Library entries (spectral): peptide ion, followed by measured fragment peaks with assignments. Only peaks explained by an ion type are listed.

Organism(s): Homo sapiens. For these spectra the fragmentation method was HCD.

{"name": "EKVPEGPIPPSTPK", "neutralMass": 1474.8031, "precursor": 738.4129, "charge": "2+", "mz": [129.1031, 130.0865, 199.1092, 226.1560, 227.1036, 240.1357, 244.1668, 258.1465, 282.1486, 284.1252, 339.2048, 357.2147, 383.1959, 494.2665, 529.3002, 608.3459, 626.3549, 836.4932, 893.5177, 1119.6089], "relInt": [41, 3, 11, 4, 14, 73, 15, 46, 3, 6, 28, 100, 5, 3, 4, 16, 88, 5, 27, 80], "assignment": ["y1-H2O", "y1-NH3", "int(TP)", "y2-H2O", "int(PE)", "b2-H2O", "y2", "b2", "int(PPS)", "int(PEG)", "b3-H2O", "b3", "int(VPEG)", "int(PEGPI)", "y5", "y6-H2O", "y6", "y8", "y9", "y11"]}
Confidence in the match: 99%

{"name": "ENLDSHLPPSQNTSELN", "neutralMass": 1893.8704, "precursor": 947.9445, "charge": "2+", "mz": [133.0616, 216.0993, 217.0831, 226.0836, 229.1195, 244.0944, 246.1463, 330.1684, 357.1793, 524.2497, 625.3002, 668.3012, 678.2868, 696.2994, 708.3369, 717.3392, 751.8511, 752.3516, 781.3895, 791.3737, 809.3829, 816.3690, 816.8728, 825.3761, 906.4393, 989.4657, 1069.4911, 1086.5128, 1200.5710, 1218.5798, 1332.6213, 1649.7662], "relInt": [30, 17, 17, 11, 13, 22, 47, 17, 11, 15, 14, 15, 24, 33, 15, 16, 12, 13, 25, 42, 100, 16, 22, 13, 16, 11, 19, 53, 12, 20, 13, 14], "assignment": ["y1", "a2", "int(SE)", "b2-H2O", "y2-NH3", "b2", "y2", "int(SEL)", "b3", "int(PPSQN)", "int(PPSQNT)", "a6", "b6-H2O", "b6", "b13-H2O++", "b13++", "b14-H2O++", "b14-NH3++", "a7", "b7-H2O", "b7", "b15-H2O++", "b15-NH3++", "b15++", "b8", "y9", "y10-NH3", "y10", "b11-H2O", "b11", "b12", "b15"]}
Confidence in the match: 99%